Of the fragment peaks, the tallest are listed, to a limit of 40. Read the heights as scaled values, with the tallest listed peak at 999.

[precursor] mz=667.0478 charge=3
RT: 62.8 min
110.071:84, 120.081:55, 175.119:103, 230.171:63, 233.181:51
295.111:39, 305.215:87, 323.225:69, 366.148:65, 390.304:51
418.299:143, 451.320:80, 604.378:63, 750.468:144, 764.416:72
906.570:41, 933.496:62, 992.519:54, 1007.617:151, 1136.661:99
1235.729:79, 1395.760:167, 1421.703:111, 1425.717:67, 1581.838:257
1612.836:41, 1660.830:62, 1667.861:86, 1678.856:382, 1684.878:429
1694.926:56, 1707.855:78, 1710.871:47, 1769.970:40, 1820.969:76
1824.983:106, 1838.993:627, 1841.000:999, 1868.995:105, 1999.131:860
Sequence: (tmtpro)-LWC(cam)VETGEIK(tmtpro)R
Match confidence: confident, 99%
Modifications: a TMTpro tag on the N-terminus, carbamidomethylation on C3 and a TMTpro tag on K10 | Calculated mass: 1998.1218 Da | Precursor error: -0.1 ppm | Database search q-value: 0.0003 | Precursor neutral mass: 1998.122 Da | Order taken from the database: G7-K10
Fragment annotation:
| m/z | ion |
|---|---|
| 1999.131 | precursor |
| 1581.838 | y10 |
| 1395.760 | y9 |
| 1007.617 | y6 |
| 418.299 | b1 |
| 175.119 | y1 |
| 1136.661 | y7 |
| 305.215 | tag ion |
| 1235.729 | y8 |
| 764.416 | b3 |
| 604.378 | b2 |
| 992.519 | b5 |
| 390.304 | a1 |
| 906.570 | y5 |

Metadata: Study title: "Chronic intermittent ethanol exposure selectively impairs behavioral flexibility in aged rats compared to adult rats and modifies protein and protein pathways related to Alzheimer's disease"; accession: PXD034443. Material from Rattus norvegicus was analysed. The sample: material: hippocampus; time: aged (70 weeks old at start); tmt mix: ethanol gavage and water gavage rats; fraction: 13. Digestion was done with trypsin. Measurements were performed with Q Exactive HF as the instrument.